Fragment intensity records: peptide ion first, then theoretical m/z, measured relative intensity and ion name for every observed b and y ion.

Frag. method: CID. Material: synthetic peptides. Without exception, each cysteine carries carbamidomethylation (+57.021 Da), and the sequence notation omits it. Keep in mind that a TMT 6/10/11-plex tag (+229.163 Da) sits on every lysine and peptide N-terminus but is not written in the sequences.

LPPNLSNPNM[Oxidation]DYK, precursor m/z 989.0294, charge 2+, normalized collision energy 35
343.254 Th / 120 (b1+)
376.276 Th / 40 (y1+)
539.339 Th / 270 (y2+)
651.403 Th / 10 (b4+)
654.366 Th / 20 (y3+)
764.487 Th / 30 (b5+)
769.380 Th / 20 (y11++)
801.401 Th / 10 (y4+)
817.906 Th / 999 (y12++)
851.519 Th / 30 (b6+)
965.562 Th / 90 (b7+)
1012.497 Th / 100 (y6+)
1062.615 Th / 30 (b8+)
1126.540 Th / 30 (y7+)
1213.572 Th / 40 (y8+)
1326.656 Th / 10 (y9+)
1438.720 Th / 90 (b11+)
1440.699 Th / 20 (y10+)
1537.752 Th / 30 (y11+)
1601.783 Th / 10 (b12+)
1634.805 Th / 180 (y12+)

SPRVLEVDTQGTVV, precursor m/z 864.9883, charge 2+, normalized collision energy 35
317.202 Th / 30 (b1+)
503.282 Th / 10 (y5+)
505.813 Th / 30 (b7++)
563.327 Th / 799 (b8++)
570.356 Th / 20 (b3+)
604.330 Th / 70 (y6+)
613.851 Th / 30 (b9++)
669.424 Th / 70 (b4+)
677.880 Th / 140 (b10++)
706.391 Th / 310 (b11++)
719.357 Th / 10 (y7+)
756.915 Th / 999 (b12++)
782.509 Th / 60 (b5+)
806.449 Th / 909 (b13++)
818.425 Th / 20 (y8+)
911.551 Th / 110 (b6+)
1010.620 Th / 80 (b7+)
1125.646 Th / 220 (b8+)
1226.694 Th / 20 (b9+)
1354.753 Th / 40 (b10+)
1411.774 Th / 20 (b11+)
1412.774 Th / 60 (y13+)
1512.822 Th / 20 (b12+)

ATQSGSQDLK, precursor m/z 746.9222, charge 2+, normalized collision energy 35
301.207 Th / 93 (b1+)
376.276 Th / 302 (y1+)
402.255 Th / 93 (b2+)
482.269 Th / 23 (y7++)
489.360 Th / 953 (y2+)
530.314 Th / 163 (b3+)
546.298 Th / 46 (y8++)
596.822 Th / 70 (y9++)
604.387 Th / 116 (y3+)
617.346 Th / 139 (b4+)
674.367 Th / 139 (b5+)
732.445 Th / 186 (y4+)
761.399 Th / 70 (b6+)
819.477 Th / 93 (y5+)
876.499 Th / 163 (y6+)
889.458 Th / 93 (b7+)
963.531 Th / 186 (y7+)
1004.485 Th / 999 (b8+)
1091.589 Th / 46 (y8+)
1117.569 Th / 163 (b9+)
1192.637 Th / 139 (y9+)

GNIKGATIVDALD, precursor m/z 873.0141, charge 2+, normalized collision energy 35
287.192 Th / 10 (b1+)
401.235 Th / 20 (b2+)
500.321 Th / 60 (b6++)
514.319 Th / 20 (b3+)
532.261 Th / 10 (y5+)
550.845 Th / 170 (b7++)
607.387 Th / 170 (b8++)
616.358 Th / 20 (y10++)
645.345 Th / 20 (y6+)
656.921 Th / 190 (b9++)
672.900 Th / 20 (y11++)
714.435 Th / 999 (b10++)
749.953 Th / 869 (b11++)
806.495 Th / 519 (b12++)
817.430 Th / 30 (y8+)
928.598 Th / 10 (b5+)
999.635 Th / 20 (b6+)
1100.683 Th / 20 (b7+)
1213.767 Th / 20 (b8+)
1231.710 Th / 10 (y10+)
1312.835 Th / 10 (b9+)

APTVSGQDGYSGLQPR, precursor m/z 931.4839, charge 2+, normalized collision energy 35
272.172 Th / 20 (y2+)
301.207 Th / 140 (b1+)
400.230 Th / 20 (y3+)
499.308 Th / 60 (b3+)
513.314 Th / 10 (y4+)
570.336 Th / 90 (y5+)
598.376 Th / 100 (b4+)
657.368 Th / 90 (y6+)
685.408 Th / 120 (b5+)
742.430 Th / 30 (b6+)
781.384 Th / 110 (y15++)
820.431 Th / 30 (y7+)
870.488 Th / 60 (b7+)
877.453 Th / 999 (y8+)
985.515 Th / 599 (b8+)
992.480 Th / 90 (y9+)
1042.537 Th / 30 (b9+)
1120.538 Th / 30 (y10+)
1177.560 Th / 140 (y11+)
1205.600 Th / 50 (b10+)
1264.592 Th / 250 (y12+)
1292.632 Th / 20 (b11+)
1349.653 Th / 20 (b12+)
1363.660 Th / 60 (y13+)
1462.738 Th / 40 (b13+)
1464.708 Th / 20 (y14+)
1561.760 Th / 470 (y15+)
1590.796 Th / 70 (b14+)

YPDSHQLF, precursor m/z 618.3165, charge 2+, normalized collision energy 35
393.234 Th / 20 (b1+)
407.229 Th / 20 (y3+)
415.206 Th / 60 (b5++)
479.235 Th / 999 (b6++)
535.777 Th / 569 (b7++)
544.288 Th / 90 (y4+)
605.313 Th / 200 (b3+)
631.320 Th / 70 (y5+)
692.345 Th / 20 (b4+)
829.404 Th / 120 (b5+)
843.400 Th / 10 (y7+)
957.463 Th / 10 (b6+)

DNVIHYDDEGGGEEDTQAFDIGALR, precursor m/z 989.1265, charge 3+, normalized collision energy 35
345.197 Th / 80 (b1+)
359.240 Th / 20 (y3+)
404.729 Th / 250 (b5++)
416.262 Th / 240 (y4+)
431.743 Th / 30 (y8++)
459.240 Th / 140 (b2+)
486.261 Th / 90 (b6++)
495.772 Th / 30 (y9++)
529.346 Th / 579 (y5+)
543.775 Th / 150 (b7++)
546.296 Th / 10 (y10++)
558.308 Th / 440 (b3+)
601.288 Th / 300 (b8++)
644.373 Th / 370 (y6+)
665.809 Th / 180 (b9++)
671.393 Th / 849 (b4+)
694.320 Th / 130 (b10++)
722.831 Th / 160 (b11++)
751.341 Th / 270 (b12++)
789.873 Th / 30 (y15++)
791.441 Th / 480 (y7+)
808.451 Th / 460 (b5+)
815.863 Th / 360 (b13++)
818.384 Th / 20 (y16++)
862.478 Th / 559 (y8+)
880.384 Th / 280 (b14++)
882.905 Th / 10 (y17++)
937.898 Th / 310 (b15++)
940.419 Th / 10 (y18++)
971.515 Th / 100 (b6+)
988.421 Th / 50 (b16++)
990.537 Th / 90 (y9+)
997.932 Th / 40 (y19++)
1052.451 Th / 310 (b17++)
1079.464 Th / 110 (y20++)
1086.542 Th / 170 (b7+)
1087.969 Th / 410 (b18++)
1091.584 Th / 589 (y10+)
1147.993 Th / 220 (y21++)
1161.503 Th / 350 (b19++)
1201.569 Th / 260 (b8+)
1204.536 Th / 130 (y22++)
1206.611 Th / 400 (y11+)
1219.017 Th / 999 (b20++)
1254.070 Th / 20 (y23++)
1275.559 Th / 410 (b21++)
1304.070 Th / 50 (b22++)
1311.091 Th / 70 (y24++)
1330.611 Th / 150 (b9+)
1335.654 Th / 340 (y12+)
1339.588 Th / 150 (b23++)
1387.633 Th / 60 (b10+)
1396.130 Th / 130 (b24++)
1444.654 Th / 40 (b11+)
1464.697 Th / 90 (y13+)
1501.676 Th / 20 (b12+)
1521.718 Th / 110 (y14+)
1578.740 Th / 100 (y15+)
1630.718 Th / 40 (b13+)
1635.761 Th / 190 (y16+)
1759.761 Th / 20 (b14+)
1764.803 Th / 60 (y17+)
1874.788 Th / 20 (b15+)
1879.830 Th / 50 (y18+)
1994.857 Th / 40 (y19+)